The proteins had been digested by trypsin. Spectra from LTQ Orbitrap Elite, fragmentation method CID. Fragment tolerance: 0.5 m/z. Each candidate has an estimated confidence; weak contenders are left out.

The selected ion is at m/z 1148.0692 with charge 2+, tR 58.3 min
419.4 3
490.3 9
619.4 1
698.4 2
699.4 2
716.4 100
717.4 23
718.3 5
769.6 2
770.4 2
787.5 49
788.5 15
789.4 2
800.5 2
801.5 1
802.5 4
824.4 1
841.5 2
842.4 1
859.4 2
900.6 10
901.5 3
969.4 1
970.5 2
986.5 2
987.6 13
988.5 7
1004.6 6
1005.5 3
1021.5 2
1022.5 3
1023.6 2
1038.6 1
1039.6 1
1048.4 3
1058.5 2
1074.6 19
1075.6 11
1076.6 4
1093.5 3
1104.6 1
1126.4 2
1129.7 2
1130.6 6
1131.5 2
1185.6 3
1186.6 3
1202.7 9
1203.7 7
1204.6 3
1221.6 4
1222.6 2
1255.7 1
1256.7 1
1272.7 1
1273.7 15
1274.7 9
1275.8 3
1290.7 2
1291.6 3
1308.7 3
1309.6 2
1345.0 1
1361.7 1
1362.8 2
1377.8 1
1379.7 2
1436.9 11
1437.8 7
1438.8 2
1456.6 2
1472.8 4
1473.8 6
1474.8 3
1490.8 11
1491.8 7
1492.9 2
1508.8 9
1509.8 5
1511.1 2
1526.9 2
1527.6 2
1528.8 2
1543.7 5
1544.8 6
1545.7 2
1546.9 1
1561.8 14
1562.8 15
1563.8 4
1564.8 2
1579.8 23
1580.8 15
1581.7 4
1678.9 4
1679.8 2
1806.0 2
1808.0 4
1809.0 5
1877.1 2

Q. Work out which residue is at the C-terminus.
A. The residue is arginine (R).

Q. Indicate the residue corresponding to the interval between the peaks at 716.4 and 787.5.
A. They sit 71.1 apart, and that matches alanine (A) (residue mass 71.0).

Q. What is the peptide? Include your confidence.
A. SLSTVENQYAQSSLAPEAMLR - 0.99

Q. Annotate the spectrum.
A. y3 (419.4); y4 (490.3); y5 (619.4); y6 (716.4); y7 (787.5); y8 (900.6); y9 (987.6); y10 (1074.6); y11 (1202.7); y12 (1273.7); y13 (1436.9); y15 (1678.9); y16 (1808.0); b8 (859.4); b9 (1022.5); b10 (1093.5); b11 (1221.6); b12 (1308.7); b14 (1508.8); b15 (1579.8); b17 (1806.0); y11-17 (1185.6); b12-18 (1290.7); b12-17 (1291.6); b14-18 (1490.8); b15-18 (1561.8); b15-17 (1562.8); y6+i (717.4); y7+i (788.5); y8+i (901.5); y9+i (988.5); b9+i (1023.6); b11+i (1222.6); y12+i (1274.7); b12+i (1309.6); y13+i (1437.8); b14+i (1509.8); b15-17+i (1563.8); b15+i (1580.8); y15+i (1679.8); y16+i (1809.0)